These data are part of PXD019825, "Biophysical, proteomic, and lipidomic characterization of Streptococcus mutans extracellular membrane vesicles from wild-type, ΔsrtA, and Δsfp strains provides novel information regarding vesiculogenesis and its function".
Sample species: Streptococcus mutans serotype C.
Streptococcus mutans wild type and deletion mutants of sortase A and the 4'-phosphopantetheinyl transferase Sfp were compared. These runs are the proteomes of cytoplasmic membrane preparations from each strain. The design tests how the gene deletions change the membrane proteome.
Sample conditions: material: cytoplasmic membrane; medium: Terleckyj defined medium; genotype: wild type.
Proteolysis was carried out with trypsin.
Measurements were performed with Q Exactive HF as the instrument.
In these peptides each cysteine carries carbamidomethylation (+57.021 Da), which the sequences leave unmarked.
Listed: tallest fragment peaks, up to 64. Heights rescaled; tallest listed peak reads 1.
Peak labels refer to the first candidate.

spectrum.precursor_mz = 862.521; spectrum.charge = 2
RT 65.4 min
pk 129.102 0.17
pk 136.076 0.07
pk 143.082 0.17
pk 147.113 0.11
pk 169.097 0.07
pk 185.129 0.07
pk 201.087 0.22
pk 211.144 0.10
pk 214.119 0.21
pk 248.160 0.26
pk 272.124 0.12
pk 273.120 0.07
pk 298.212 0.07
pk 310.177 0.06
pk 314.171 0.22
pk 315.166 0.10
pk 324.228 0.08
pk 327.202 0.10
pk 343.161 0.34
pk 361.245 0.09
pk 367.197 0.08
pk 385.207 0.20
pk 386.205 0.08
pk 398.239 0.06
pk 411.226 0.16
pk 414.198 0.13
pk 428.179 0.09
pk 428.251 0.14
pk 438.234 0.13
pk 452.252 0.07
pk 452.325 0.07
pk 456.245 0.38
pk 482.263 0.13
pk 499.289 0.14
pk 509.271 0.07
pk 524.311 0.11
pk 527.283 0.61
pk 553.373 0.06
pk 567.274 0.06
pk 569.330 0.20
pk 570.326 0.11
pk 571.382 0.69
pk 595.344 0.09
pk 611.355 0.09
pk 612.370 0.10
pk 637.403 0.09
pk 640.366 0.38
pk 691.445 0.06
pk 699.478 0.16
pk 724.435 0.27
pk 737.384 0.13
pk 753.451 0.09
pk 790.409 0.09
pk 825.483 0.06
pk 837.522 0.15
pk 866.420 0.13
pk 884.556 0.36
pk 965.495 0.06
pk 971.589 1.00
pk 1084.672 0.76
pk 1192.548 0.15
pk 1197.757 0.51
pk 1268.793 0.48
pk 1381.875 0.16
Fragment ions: 147.11 y1; 248.16 y2; 361.25 y3; 571.38 y5; 699.48 y6; 884.56 y8; 971.59 y9; 1084.67 y10; 1197.76 y11; 1268.79 y12; 1381.88 y13; 691.45 y13++; 143.08 b2; 214.12 b3; 343.16 b4; 456.25 b5; 527.28 b6; 640.37 b7; 753.45 b8; 129.10 y1-H2O; 553.37 y5-H2O; 438.23 b5-H2O; 509.27 b6-H2O; 315.17 a4; 428.25 a5; 499.29 a6; 612.37 a7; 185.13 internal LA; 201.09 internal AE; 211.14 internal PL; 272.12 internal AAE; 273.12 internal SGQ; 298.21 internal LAL; 314.17 internal AEL; 324.23 internal PLI; 385.21 internal AAEL; 386.21 internal ISGQ; 452.33 internal KPLI
Interpretation: AAAELALISGQKPLITK 99%
Formula: C78H138N20O23
Monoisotopic mass: 1723.0244 Da
Intensity explained: 76%
Bonds covered: 13 of 16
Taxon: Streptococcus mutans
Residues the ladder does not order: G10-Q11, P13-L14